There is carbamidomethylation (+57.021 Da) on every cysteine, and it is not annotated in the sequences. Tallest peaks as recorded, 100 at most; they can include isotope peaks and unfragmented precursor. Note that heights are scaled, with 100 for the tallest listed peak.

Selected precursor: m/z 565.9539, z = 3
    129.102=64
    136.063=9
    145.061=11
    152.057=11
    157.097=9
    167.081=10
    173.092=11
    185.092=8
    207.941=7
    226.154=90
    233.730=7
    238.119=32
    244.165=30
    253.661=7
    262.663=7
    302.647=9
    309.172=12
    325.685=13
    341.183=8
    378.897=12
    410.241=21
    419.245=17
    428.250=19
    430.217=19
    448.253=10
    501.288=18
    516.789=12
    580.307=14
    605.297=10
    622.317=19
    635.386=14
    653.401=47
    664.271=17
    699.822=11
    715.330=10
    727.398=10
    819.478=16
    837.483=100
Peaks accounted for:
244.165,y2
428.250,y4
653.401,y6
837.483,y8
419.245,y8^2
145.061,b2
129.102,y1-H2O
226.154,y2-H2O
157.097,y3-H2O^2
410.241,y4-H2O
635.386,y6-H2O
819.478,y8-H2O
Best hit: GSPKPS[+79.9663]PQPSPKPSPK
Chance of being right: 0.75
Other candidates: GS[+79.9663]PKPSPQPSPKPSPK (0.15)
The peaks do not settle the modification site.
Source protein: Leiomodin-1 (LMOD1, P29536)
Protein positions: 507-522
Species: Homo sapiens
Observed mass: 1694.840 Da

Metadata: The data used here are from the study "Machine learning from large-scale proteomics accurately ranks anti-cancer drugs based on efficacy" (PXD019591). The material is from Homo sapiens. The sample: material: cancer cell line. Proteolytic enzyme: trypsin. Data were collected on Q Exactive Plus.